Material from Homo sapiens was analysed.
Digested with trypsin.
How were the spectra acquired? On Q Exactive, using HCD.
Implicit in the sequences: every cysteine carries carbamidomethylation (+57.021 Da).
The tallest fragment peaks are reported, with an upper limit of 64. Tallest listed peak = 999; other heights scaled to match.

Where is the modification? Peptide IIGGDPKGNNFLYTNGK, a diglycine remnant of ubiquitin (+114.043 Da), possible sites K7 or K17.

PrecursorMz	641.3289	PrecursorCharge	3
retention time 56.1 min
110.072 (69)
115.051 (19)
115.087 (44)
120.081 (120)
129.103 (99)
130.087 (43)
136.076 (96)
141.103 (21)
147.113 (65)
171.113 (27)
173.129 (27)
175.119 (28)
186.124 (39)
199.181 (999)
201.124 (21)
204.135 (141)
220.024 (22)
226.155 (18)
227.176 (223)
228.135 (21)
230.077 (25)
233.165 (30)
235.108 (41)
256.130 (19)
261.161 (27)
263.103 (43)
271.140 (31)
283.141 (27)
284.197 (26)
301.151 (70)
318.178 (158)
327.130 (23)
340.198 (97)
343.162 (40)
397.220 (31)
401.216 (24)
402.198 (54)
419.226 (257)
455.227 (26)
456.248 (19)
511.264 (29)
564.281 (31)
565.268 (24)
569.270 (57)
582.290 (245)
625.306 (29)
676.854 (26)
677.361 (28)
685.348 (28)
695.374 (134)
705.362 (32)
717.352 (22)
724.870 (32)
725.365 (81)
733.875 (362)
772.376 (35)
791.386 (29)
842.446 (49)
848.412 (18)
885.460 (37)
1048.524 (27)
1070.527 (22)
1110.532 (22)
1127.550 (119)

The evidence from y2 at 204.135, y4 at 419.226 and y5 at 582.290 fits K7 and not K17. With the modification at K7, the peptide reads IIGGDPK(gg)GNNFLYTNGK.

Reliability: 99%
Fragment matches: 115.051 int. GG, 120.081 immonium F, 129.103 y1-18, 130.087 y1-17, 136.076 immonium Y, 147.113 y1, 171.113 int. IG, 186.124 y2-18, 199.181 a2, 204.135 y2, 227.176 b2, 228.135 int. IGG, 230.077 int. GGD, 233.165 int. FL-28, 261.161 int. FL, 284.197 b3, 301.151 y3-17, 318.178 y3, 327.130 int. GGDP, 340.198 int. PK(gg), 343.162 int. IGGD, 397.220 int. PK(gg)G, 401.216 y4-18, 402.198 y4-17, 419.226 y4, 455.227 int. DPK(gg), 456.248 b5, 511.264 int. PK(gg)GN, 564.281 y10^2+, 565.268 y5-17, 582.290 y5, 625.306 int. PK(gg)GNN, 677.361 y6-18, 685.348 y11^2+, 695.374 y6, 724.870 y12-18^2+, 725.365 y12-17^2+, 733.875 y12^2+, 772.376 int. PK(gg)GNNF, 791.386 y13^2+, 842.446 y7, 848.412 y15^2+, 1070.527 y9, 1110.532 y10-17, 1127.550 y10